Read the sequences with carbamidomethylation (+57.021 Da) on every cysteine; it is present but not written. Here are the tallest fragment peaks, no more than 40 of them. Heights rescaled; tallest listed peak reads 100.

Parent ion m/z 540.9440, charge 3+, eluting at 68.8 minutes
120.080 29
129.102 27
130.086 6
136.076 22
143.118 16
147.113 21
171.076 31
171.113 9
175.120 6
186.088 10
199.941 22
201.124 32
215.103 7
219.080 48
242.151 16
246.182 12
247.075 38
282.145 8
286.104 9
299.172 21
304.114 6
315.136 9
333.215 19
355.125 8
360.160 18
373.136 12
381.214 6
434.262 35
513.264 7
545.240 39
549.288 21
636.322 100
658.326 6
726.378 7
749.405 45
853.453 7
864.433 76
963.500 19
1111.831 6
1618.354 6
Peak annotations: y1 147.113; y2 246.182; y3 333.215; y4 434.262; y5 549.288; y6 636.322; y7 749.405; y8 864.433; y9 963.500; b2 247.075; b3 360.160; b5 545.240; b6 658.326; y1-H2O 129.102; y1-NH3 130.086; a2 219.080; internal-GI-CO 143.118; internal-GI 171.113; internal-QG 186.088; internal-LS 201.124; internal-VD 215.103; internal-IQ 242.151; internal-SDT-H2O 286.104; internal-IQG 299.172; internal-SDT 304.114
Top candidate: DMIQGIVDLSDTSVK
Estimated confidence: 99%
Other contenders: n/a
Chemical formula: C68H117N17O26S | Theoretical neutral mass: 1619.8076 Da | Precursor mass error: +1.6 ppm | Backbone bonds with an ion: 12 of 14 | Observed mass: 1619.810 Da | Residues the ladder does not order: D1-M2, Q4-G5

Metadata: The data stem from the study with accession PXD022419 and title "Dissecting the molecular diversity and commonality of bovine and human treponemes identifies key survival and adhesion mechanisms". Sample details: organism: Treponema phagedenis; material: cell pellet. Proteins were proteolysed with trypsin. The instrument was Q Exactive.